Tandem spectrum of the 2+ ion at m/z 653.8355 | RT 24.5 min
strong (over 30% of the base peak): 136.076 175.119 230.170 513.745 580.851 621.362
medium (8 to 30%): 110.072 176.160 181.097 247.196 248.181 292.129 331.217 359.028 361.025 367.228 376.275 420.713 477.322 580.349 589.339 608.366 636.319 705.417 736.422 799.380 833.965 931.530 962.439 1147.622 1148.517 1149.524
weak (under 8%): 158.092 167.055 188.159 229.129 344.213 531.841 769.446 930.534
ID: [TMT6plex]-NYEYYVAR - 0.99
PTMs: a TMT 6/10/11-plex tag on the N-terminus; Molecular formula: C58[13C]4H88N13[15N]O17; Theoretical neutral mass: 1305.6556 Da; Precursor error: +0.6 ppm; Bond coverage: 5 of 7; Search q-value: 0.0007; From protein: Beta-phosphoglucomutase (DQK91_13155, A0A6P1ZF19); Taxon: Oceanidesulfovibrio marinus; Measured neutral mass: 1305.656 Da; Stretches of unproven order: Y2-E3, V6-A7
Peak annotations:
ion	m/z
y1+	175.119
b1+	344.213
b3+	636.319
b4+	799.380
b5+	962.439
y1-NH3+	158.092
y2-NH3+	229.129
Y immonium	136.076
intact tag	230.170

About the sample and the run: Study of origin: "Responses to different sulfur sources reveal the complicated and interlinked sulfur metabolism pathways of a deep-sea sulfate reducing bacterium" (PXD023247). The biological source of the sample is Oceanidesulfovibrio marinus. Sample details: run type: fraction series; strain: CS1; material: cells. The enzyme used for digestion was trypsin. Mass spectrometer Q Exactive Plus, fragmentation HCD.